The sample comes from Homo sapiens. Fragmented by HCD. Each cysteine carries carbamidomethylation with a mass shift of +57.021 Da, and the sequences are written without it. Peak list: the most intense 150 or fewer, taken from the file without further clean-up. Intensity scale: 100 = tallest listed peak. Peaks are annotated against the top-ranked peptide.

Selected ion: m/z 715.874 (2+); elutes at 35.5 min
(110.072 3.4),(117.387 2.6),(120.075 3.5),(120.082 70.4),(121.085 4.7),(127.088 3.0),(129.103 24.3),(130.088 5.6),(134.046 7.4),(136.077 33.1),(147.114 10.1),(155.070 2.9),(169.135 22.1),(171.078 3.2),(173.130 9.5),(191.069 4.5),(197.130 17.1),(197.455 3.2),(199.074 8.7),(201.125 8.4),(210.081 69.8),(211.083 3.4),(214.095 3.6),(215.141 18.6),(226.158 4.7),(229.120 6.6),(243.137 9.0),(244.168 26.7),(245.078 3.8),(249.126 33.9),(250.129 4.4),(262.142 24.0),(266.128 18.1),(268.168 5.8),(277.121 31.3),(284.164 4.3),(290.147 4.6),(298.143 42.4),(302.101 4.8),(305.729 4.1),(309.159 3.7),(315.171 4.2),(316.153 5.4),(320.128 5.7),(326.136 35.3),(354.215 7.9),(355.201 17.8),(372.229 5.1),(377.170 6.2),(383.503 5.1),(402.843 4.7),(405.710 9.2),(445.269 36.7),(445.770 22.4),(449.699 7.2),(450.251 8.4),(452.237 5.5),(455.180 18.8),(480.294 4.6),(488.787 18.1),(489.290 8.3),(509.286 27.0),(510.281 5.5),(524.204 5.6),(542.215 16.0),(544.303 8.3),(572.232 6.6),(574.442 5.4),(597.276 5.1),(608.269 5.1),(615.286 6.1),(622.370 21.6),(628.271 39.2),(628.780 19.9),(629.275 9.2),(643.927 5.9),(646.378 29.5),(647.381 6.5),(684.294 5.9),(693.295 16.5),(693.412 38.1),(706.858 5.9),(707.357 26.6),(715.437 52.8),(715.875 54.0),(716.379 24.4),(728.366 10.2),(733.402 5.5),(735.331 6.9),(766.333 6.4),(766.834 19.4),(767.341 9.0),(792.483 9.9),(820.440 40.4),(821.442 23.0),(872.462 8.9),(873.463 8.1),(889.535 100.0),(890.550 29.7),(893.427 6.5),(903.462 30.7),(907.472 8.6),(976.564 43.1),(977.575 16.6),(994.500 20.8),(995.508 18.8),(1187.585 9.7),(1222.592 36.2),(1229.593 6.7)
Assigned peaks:
imm(H): 110.072
y1-H2O: 129.103
y1-NH3: 130.088
y1: 147.114
a2: 199.074
y2-H2O: 226.158
y2: 244.168
internal PVA: 268.168
internal SPV: 284.164
a3: 298.143
internal VES: 316.153
b3: 326.136
y3-H2O: 354.215
y3-NH3: 355.201
y3: 372.229
y8++: 445.269
y8++ isotope: 445.770
internal AIHQ: 450.251
b4: 455.180
y9++: 488.787
y9++ isotope: 489.290
y4: 509.286
b5-H2O: 524.204
b5: 542.215
y10-H2O++: 544.303
y5: 622.370
internal PVAIHQ: 646.378
internal PVAIHQ isotope: 647.381
y6: 693.412
precursor-H2O++: 706.858
precursor-NH3++: 707.357
precursor++: 715.875
precursor++ isotope: 716.379
y7: 792.483
y8: 889.535
y9: 976.564
y9 isotope: 977.575
b11: 1187.585
First choice: (-17.03)-QDVESPVAIHQPK, probability 99%
Elemental formula: C63H99N17O21
Calculated mass: 1429.7201 Da
Matched intensity: 44%
Backbone bonds with an ion: 10 of 12
Species: Homo sapiens
Observed mass: 1429.733 Da